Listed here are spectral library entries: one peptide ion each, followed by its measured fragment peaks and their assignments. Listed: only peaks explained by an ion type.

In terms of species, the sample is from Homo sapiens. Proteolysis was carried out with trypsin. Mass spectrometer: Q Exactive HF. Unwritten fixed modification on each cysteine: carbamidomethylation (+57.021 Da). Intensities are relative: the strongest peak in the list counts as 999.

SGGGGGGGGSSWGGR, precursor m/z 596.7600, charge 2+
127.050 226 b2-H2O
145.061 370 b2
172.071 223 GGG internal
175.119 981 y1
184.072 277 b3-H2O
202.081 340 b3
241.093 303 b4-H2O
289.161 748 y3
475.235 214 y4
562.274 465 y5
706.325 305 y7
763.348 490 y8
820.364 999 y9
877.395 727 y10
934.404 925 y11
991.433 313 y12
1048.452 271 y13
Estimated probability: 99%

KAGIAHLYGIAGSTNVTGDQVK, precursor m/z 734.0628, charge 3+
110.072 221 imm(H)
129.102 435 y1-H2O
136.076 186 imm(Y)
147.113 128 y1
216.098 132 TN internal
289.673 243 b6 2+
301.115 100 GDQ internal
346.215 123 b7 2+
357.214 100 y3-NH3
374.239 140 y3
402.160 140 TGDQ internal
427.749 104 b8 2+
441.283 96 b5
447.747 100 b9-NH3 2+
456.260 706 b9 2+
512.799 277 b10 2+
546.288 416 y5
548.319 138 b11 2+
578.342 452 b6
611.341 93 b13-H2O 2+
647.336 999 y6
691.425 244 b7
746.403 290 y7
860.450 315 y8
911.508 342 b9
961.494 173 y9
1024.588 233 b10
1048.526 124 y10
1095.618 111 b11
1105.547 418 y11
1152.643 97 b12
1176.588 284 y12
Estimated probability: 99%